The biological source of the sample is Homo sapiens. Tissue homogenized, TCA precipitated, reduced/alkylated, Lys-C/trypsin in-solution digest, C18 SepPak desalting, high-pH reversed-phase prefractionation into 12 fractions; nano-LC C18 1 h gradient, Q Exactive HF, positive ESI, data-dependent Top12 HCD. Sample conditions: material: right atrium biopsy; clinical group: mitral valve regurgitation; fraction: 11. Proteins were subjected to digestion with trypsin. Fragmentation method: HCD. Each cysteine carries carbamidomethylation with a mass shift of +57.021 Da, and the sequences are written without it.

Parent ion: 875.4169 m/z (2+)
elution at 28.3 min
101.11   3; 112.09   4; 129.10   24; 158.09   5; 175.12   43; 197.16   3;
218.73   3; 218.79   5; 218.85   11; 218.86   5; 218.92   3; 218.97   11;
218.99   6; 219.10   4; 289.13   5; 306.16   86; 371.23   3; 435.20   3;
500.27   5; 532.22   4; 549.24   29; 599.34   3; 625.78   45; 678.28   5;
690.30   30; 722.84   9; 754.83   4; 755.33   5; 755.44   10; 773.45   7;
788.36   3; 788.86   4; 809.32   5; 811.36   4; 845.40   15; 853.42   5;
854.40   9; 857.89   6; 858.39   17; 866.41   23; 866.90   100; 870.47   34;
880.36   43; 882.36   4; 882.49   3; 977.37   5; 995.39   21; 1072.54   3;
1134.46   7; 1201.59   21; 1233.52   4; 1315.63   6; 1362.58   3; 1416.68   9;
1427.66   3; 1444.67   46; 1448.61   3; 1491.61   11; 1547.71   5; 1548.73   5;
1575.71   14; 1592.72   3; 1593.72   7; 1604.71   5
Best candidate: KIEEVRDAMENEMR
P(correct): 99%
Monoisotopic mass: 1748.8186 Da | Error: +0.4 ppm | Explained intensity: 81% | Backbone bonds with an ion: 13 of 13 | From protein: MICOS complex subunit MIC60 (IMMT, Q16891) | Residues whose order the peaks leave open: none
Fragment ions: a1 (101.11); R-NH3 immonium (112.09); y1-NH3 (158.09); y1 (175.12); y2-NH3 (289.13); y2 (306.16); b3 (371.23); y3 (435.20); b4 (500.27); y4-NH3 (532.22); y4 (549.24); b5 (599.34); y10++ (625.78); y5 (678.28); y11++ (690.30); b12++ (722.84); y12++ (754.83); y12++ isotope (755.33); b6 (755.44); b13++ (788.36); b13++ isotope (788.86); y6 (809.32); y13++ (811.36); p-H2O++ (866.41); p-NH3++ (866.90); b7 (870.47); y7 (880.36); y8-H2O (977.37); y8 (995.39); b9 (1072.54); y9-NH3 (1134.46); b10 (1201.59); y10-NH3 (1233.52); b11 (1315.63); y11-NH3 (1362.58); a12 (1416.68); b12 (1444.67); y12-NH3 (1491.61); a13 (1547.71); b13 (1575.71); y13-NH3 (1604.71)